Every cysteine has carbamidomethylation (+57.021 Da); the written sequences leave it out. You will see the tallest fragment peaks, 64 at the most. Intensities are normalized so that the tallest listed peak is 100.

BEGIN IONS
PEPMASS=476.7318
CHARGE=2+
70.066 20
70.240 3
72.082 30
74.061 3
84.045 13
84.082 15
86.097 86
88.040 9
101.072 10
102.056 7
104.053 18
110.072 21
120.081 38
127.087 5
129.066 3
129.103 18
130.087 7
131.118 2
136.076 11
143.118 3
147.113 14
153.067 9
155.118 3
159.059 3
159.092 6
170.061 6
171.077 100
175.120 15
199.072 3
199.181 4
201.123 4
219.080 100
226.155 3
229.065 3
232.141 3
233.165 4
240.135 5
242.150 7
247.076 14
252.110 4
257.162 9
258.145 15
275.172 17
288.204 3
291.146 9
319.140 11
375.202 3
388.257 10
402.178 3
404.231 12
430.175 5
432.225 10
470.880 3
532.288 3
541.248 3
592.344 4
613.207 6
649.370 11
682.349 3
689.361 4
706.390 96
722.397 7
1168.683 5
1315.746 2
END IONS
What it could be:
1. DMGGGFLQK: almost certain, 99%
Molecular formula: C41H65N11O13S | Calculated monoisotopic mass: 951.4484 Da | Backbone bonds with an ion: 6 of 8 | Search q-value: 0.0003
Assignments:
84.045 → Q-NH3 immonium
84.082 → K-NH3 immonium
86.097 → L/I immonium
88.040 → a1
101.072 → Q immonium
104.053 → M immonium
120.081 → F immonium
129.103 → y1-H2O
130.087 → y1-NH3
147.113 → y1
219.080 → a2
229.065 → b2-H2O
242.150 → internal LQ
247.076 → b2
257.162 → y2-H2O
258.145 → y2-NH3
275.172 → y2
319.140 → internal GGGF
375.202 → internal GGFL
388.257 → y3
592.344 → y5
649.370 → y6
689.361 → y7-NH3
706.390 → y7

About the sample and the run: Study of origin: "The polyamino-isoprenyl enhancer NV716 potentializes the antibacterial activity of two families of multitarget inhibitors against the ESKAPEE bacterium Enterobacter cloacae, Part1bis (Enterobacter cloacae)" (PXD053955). Derived from Enterobacter cloacae. Conditions of this sample: strain: ATCC 23355; material: cell lysate; extract: streptavidin enrichment of click-labelled proteins. The proteins underwent trypsin digestion. These spectra were measured on Q Exactive Plus. Where isotope peaks gave a fragment's charge, it was converted to its singly charged m/z.